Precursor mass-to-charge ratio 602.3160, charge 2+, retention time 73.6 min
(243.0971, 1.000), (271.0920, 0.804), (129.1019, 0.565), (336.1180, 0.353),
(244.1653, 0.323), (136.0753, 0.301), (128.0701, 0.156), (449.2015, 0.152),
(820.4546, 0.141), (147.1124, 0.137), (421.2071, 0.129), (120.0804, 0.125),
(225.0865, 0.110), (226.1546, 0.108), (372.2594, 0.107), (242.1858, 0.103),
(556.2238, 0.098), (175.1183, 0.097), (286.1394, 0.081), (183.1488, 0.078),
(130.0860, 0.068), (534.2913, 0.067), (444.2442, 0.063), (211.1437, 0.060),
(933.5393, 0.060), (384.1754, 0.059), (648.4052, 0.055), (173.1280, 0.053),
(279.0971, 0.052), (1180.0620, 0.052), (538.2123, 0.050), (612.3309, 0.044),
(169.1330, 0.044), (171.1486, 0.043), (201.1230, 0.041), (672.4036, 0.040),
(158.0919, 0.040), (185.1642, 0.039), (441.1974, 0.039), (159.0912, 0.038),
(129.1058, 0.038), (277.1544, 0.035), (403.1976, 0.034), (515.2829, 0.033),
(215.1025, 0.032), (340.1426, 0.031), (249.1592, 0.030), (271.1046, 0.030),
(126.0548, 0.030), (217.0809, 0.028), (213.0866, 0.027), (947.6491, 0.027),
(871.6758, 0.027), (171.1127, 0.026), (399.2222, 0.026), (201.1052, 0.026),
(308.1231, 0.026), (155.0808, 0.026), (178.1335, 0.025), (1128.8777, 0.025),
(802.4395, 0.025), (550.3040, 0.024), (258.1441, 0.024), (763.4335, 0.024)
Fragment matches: [(147.1124, "y1"), (244.1653, "y2"), (372.2594, "y3"), (648.4052, "y5"), (763.4335, "y6"), (820.4546, "y7"), (933.5393, "y8"), (271.0920, "b2"), (384.1754, "b3"), (441.1974, "b4"), (556.2238, "b5"), (129.1019, "y1-H2O"), (130.0860, "y1-NH3"), (226.1546, "y2-H2O"), (802.4395, "y7-H2O"), (538.2123, "b5-H2O"), (243.0971, "a2"), (171.1127, "internal LG"), (242.1858, "internal LK"), (249.1592, "internal YL-CO"), (277.1544, "internal YL"), (279.0971, "internal DY"), (286.1394, "internal LGD"), (336.1180, "internal GDY"), (449.2015, "internal LGDY"), (136.0753, "imm. Y")]
Suggested sequence: [Delta:H(2)C(2)]-DELGDYLKPK (prob. 0.80); alternatively something unlisted (prob. 0.20)

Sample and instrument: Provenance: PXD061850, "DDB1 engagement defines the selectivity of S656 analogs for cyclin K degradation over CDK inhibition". Organism: Homo sapiens. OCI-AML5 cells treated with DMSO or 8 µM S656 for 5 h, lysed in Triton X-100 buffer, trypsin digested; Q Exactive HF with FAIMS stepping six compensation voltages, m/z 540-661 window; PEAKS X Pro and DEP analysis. Recorded for this sample: strain: OCI-AML5; material: cells. The enzyme used for digestion was trypsin. Note that the data were acquired on Q Exactive HF with HCD fragmentation.